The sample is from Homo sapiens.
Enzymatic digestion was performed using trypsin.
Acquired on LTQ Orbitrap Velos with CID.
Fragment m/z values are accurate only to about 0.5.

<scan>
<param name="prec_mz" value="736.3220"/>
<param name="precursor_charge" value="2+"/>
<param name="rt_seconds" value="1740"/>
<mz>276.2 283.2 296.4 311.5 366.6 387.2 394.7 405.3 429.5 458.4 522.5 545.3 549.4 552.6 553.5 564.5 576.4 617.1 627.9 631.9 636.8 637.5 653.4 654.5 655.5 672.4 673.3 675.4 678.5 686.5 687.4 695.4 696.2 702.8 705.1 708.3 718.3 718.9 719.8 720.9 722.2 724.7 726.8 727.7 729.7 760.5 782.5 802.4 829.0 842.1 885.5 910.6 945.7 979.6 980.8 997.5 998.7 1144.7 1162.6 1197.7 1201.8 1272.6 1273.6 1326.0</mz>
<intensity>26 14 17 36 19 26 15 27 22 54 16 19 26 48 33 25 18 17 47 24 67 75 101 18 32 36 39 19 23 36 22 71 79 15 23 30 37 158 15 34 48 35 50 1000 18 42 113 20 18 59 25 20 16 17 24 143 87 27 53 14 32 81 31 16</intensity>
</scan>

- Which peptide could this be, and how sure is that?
  QAAGM[Oxidation]SQETFEEK
Confidence in the match: very high, 99%

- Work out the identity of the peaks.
  276.2: y2 | 405.3: y3 | 653.4: y5 | 782.5: y6 | 910.6: y7 | 997.5: y8 | 1144.7: y9 | 1272.6: y11 | 387.2: y3-H2O | 458.4: b5-NH3 | 545.3: b6-NH3 | 673.3: b7-NH3 | 802.4: b8-NH3 | 727.7: precursor-H2O(2+) | 654.5: y5 13C | 1273.6: y11 13C